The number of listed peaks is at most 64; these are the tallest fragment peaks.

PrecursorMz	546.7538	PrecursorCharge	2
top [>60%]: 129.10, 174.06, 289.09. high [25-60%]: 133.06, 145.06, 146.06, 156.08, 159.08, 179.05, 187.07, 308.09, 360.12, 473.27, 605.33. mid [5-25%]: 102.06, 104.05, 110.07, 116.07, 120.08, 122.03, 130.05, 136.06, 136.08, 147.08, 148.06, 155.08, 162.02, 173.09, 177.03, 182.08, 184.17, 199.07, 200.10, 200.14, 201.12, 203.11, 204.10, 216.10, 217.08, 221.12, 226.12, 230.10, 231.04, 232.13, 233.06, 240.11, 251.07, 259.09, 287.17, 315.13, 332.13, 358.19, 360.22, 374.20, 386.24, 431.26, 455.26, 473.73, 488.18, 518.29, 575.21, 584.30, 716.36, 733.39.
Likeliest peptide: [+42.0106]-MDAQSSAKVN, 99%
Chemical formula: C43H73N13O18S; Calculated monoisotopic mass: 1091.4917 Da; Observed mass: 1091.493 Da
Fragment matches: {"104.05": "immonium M", "133.06": "y1", "146.06": "a1", "174.06": "b1", "232.13": "y2", "287.17": "SAK internal", "289.09": "b2", "315.13": "DAQ internal", "332.13": "a3", "358.19": "y7-H2O++", "360.12": "b3", "360.22": "y3", "374.20": "SSAK internal", "386.24": "SAKV internal", "431.26": "y4", "488.18": "b4", "518.29": "y5", "575.21": "b5", "605.33": "y6", "716.36": "y7-NH3", "733.39": "y7"}

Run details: The sample is from Mus musculus. The peptides were not produced by a protease digestion step. How were the ions fragmented? By HCD.